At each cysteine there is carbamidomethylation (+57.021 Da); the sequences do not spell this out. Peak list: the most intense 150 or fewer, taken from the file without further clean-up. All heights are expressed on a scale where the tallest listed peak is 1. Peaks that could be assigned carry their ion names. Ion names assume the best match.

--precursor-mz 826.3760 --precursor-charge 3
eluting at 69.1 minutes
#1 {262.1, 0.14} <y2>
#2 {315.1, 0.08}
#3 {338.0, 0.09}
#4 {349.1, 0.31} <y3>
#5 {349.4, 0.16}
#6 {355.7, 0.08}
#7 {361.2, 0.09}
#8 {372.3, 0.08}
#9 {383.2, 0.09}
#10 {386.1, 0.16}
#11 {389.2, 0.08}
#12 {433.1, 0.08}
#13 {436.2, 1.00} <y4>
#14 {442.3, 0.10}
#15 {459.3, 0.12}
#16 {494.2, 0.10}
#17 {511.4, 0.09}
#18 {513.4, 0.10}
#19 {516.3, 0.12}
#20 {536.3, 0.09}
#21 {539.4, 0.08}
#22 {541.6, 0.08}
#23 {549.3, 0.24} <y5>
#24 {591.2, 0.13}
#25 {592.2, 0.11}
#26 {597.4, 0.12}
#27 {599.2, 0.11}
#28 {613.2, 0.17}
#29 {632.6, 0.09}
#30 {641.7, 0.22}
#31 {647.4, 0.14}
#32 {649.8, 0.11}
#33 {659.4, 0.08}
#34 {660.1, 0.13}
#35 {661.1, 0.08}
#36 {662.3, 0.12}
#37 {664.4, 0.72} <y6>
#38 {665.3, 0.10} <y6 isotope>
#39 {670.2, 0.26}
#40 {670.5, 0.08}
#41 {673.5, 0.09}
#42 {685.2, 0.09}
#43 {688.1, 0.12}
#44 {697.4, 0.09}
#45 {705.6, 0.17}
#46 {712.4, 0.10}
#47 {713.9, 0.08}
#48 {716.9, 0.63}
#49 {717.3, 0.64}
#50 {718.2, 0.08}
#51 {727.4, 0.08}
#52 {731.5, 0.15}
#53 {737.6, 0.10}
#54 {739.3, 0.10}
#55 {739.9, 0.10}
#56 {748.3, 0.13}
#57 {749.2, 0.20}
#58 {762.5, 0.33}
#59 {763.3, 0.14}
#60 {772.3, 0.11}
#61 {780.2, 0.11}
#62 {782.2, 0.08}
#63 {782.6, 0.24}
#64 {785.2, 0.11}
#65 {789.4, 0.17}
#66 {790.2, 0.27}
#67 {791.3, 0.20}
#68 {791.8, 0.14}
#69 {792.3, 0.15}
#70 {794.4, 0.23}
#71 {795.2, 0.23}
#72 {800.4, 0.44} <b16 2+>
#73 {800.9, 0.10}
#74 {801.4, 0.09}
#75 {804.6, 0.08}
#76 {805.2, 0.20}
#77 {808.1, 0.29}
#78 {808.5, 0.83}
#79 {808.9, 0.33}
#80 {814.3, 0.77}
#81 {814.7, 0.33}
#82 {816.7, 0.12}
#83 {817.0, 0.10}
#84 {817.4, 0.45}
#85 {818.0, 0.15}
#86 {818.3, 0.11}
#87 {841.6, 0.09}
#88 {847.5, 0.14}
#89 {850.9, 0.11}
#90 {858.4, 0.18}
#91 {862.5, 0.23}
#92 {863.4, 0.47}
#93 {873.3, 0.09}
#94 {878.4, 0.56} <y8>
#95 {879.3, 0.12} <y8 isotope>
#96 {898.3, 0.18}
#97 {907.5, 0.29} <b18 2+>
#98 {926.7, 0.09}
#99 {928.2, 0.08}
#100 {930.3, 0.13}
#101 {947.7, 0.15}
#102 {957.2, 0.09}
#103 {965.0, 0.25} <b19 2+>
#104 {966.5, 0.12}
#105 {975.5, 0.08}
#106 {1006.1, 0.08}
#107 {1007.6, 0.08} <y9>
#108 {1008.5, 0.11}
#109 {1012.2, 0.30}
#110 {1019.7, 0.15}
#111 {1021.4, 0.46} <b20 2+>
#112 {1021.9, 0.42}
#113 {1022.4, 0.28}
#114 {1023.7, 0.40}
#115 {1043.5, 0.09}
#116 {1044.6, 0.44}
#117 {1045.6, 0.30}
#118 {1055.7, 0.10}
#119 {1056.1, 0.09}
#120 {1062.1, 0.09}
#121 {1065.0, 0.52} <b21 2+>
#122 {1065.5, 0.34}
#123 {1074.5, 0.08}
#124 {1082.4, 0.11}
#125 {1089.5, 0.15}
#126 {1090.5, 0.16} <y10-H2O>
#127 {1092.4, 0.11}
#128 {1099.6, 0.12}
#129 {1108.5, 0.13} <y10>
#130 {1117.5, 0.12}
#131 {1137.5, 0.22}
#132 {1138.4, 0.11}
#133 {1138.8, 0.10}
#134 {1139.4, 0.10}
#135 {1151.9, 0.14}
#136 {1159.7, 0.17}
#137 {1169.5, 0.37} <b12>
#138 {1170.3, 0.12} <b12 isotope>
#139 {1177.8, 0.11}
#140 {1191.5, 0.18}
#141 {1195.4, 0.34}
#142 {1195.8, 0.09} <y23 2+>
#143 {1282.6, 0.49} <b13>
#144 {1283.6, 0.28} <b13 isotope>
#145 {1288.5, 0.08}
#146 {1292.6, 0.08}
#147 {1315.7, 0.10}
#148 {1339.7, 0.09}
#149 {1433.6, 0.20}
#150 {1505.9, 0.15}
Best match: SALAATTHDDDAISTEDVDISSSR
How sure: 0.99
Not ruled out: nothing close
Mods: none
Molecular formula: C99H161N29O45
Calculated mass: 2476.1201 Da

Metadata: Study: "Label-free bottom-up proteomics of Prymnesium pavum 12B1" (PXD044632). The material is from Prymnesium parvum. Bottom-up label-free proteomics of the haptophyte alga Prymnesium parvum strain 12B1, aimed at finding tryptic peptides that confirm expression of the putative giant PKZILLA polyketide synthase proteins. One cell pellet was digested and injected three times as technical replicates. Experimental condition: strain: 12B1; material: lyophilized cell pellet; extract: tryptic peptides (urea/SDS lysate). Protease for the digest: trypsin. Spectra were acquired by CID fragmentation; the instrument was Orbitrap Fusion. Fragment masses are of low resolution, good to about 0.5 m/z.